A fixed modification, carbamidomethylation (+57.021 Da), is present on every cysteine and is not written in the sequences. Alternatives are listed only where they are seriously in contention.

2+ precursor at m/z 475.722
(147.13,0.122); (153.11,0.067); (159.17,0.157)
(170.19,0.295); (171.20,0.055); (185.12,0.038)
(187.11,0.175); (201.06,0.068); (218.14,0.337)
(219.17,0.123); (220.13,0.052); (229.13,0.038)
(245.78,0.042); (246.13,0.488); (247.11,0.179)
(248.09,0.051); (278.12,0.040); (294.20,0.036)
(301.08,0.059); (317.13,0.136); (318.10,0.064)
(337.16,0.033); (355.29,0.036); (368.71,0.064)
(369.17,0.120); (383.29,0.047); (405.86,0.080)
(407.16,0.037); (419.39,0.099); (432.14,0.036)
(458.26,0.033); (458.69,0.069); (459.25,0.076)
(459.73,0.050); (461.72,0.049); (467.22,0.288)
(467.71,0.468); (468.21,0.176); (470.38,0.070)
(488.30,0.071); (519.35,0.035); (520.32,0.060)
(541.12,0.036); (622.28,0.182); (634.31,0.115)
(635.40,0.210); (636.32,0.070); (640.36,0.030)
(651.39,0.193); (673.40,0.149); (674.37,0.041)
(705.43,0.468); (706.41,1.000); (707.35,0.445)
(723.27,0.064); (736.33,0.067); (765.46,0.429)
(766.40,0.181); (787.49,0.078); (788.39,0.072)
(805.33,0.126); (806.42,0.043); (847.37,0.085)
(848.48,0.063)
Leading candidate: NMADLQMK - 0.99
Calculated mass: 949.4361 Da
Bonds covered: 5 of 7
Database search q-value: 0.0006
From protein: Uncharacterized protein (AB1Y20_002454, A0AB34JB50)
Organism: Prymnesium parvum
Residues the ladder does not order: N1-M2, L5-Q6
Assignments: {"147.13": "y1", "218.14": "a2", "229.13": "b2-NH3", "246.13": "b2", "278.12": "y2", "317.13": "b3", "432.14": "b4", "467.71": "parent-NH3++", "519.35": "y4", "634.31": "y5", "673.40": "b6", "674.37": "b6 isotope", "705.43": "y6"}

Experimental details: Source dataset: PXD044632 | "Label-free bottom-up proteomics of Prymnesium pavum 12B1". The sample comes from Prymnesium parvum. Recorded for this sample: strain: 12B1; material: lyophilized cell pellet; extract: tryptic peptides (urea/SDS lysate). Protease: trypsin. Spectra from Orbitrap Fusion, fragmentation method CID. Low-resolution MS/MS; allow 0.5 m/z on fragment masses.